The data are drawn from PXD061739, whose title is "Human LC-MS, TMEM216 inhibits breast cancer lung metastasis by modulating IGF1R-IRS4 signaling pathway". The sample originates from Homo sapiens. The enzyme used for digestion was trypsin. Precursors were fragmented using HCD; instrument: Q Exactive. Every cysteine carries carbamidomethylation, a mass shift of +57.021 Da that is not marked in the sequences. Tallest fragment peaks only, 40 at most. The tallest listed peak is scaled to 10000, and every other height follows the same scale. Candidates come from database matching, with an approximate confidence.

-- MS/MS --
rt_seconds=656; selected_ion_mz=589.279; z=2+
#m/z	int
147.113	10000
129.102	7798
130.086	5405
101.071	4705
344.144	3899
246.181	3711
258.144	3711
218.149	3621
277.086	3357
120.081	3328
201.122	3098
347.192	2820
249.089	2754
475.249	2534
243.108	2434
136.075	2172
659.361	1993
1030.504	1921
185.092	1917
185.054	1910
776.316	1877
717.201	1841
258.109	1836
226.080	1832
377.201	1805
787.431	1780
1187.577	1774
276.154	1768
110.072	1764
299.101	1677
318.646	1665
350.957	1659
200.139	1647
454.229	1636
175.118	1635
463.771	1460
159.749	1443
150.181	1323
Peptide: M(+15.99)ENQALQEAK
Reliability: confident, 99%
Modified residues: oxidation on M1 | Calculated mass: 1176.5445 Da | Bond coverage: 8 of 9 | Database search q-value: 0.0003 | Protein: Brefeldin A-inhibited guanine nucleotide-exchange protein 1 (ARFGEF1, Q9Y6D6) | Taxon: Homo sapiens | Order not fixed by the main ion series: A5-L6
Fragment annotation: 147.113: y1, 218.149: y2, 347.192: y3, 475.249: y4, 659.361: y6, 787.431: y7, 1030.504: y9, 277.086: b2, 129.102: y1-18, 130.086: y1-17, 200.139: y2-18, 201.122: y2-17, 249.089: a2, 101.071: imm Q